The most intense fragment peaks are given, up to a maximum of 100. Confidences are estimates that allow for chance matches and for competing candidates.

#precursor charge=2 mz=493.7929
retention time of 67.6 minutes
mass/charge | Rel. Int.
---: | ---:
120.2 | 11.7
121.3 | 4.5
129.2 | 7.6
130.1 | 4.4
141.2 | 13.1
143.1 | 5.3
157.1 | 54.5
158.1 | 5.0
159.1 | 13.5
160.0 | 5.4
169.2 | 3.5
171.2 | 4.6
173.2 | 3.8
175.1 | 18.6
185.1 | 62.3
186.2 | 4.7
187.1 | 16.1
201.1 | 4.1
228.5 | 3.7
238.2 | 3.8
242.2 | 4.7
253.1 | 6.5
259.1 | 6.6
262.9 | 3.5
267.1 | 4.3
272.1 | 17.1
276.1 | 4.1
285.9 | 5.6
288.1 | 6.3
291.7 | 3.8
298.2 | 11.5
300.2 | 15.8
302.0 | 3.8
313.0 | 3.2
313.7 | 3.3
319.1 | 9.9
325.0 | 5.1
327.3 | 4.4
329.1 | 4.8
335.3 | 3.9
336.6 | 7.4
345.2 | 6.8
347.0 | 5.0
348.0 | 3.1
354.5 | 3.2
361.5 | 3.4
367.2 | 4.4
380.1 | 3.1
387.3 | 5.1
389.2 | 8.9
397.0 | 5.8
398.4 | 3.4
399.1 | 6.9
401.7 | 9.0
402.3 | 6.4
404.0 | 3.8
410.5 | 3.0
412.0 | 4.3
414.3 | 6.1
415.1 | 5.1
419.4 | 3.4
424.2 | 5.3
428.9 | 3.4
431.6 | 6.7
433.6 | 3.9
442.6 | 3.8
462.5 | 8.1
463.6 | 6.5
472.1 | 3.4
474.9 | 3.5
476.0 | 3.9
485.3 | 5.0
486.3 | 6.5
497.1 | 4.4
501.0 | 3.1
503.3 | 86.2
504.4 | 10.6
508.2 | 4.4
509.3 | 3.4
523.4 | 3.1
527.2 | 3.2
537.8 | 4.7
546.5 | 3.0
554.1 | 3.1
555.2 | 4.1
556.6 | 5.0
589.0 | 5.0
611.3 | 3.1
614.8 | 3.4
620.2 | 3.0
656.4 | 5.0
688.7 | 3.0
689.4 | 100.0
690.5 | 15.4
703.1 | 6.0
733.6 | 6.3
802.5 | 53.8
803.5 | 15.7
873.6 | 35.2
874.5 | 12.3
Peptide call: IALWNLTR
Probability: 99%
PTMs: none | Chemical formula: C46H75N13O11 | Calculated monoisotopic mass: 985.5709 Da | Share of listed intensity explained: 55% | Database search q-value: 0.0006 | Species: Methylorubrum extorquens
Labelled peaks:
* 157.1 = a2
* 159.1 = imm. W
* 175.1 = y1
* 185.1 = b2
* 259.1 = y2-NH3
* 276.1 = y2
* 298.2 = b3
* 389.2 = y3
* 401.7 = y6^2
* 486.3 = y4-NH3
* 503.3 = y4
* 504.4 = y4 M+1
* 689.4 = y5
* 690.5 = y5 M+1
* 802.5 = y6
* 803.5 = y6 M+1
* 873.6 = y7
* 874.5 = y7 M+1

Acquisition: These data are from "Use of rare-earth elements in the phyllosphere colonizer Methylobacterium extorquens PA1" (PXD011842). This sample is of Methylorubrum extorquens PA1 origin. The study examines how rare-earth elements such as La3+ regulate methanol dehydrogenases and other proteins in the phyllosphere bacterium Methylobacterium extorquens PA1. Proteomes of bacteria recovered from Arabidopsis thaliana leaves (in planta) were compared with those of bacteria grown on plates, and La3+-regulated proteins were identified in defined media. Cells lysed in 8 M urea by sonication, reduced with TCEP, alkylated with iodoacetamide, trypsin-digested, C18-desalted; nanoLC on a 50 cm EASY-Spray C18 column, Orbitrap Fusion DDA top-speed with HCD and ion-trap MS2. Recorded for this sample: strain: PA1; material: bacterial cells. The protease here was trypsin. Instrument: Orbitrap Fusion, HCD. Fragments were measured at unit resolution, so match them within 0.5 m/z.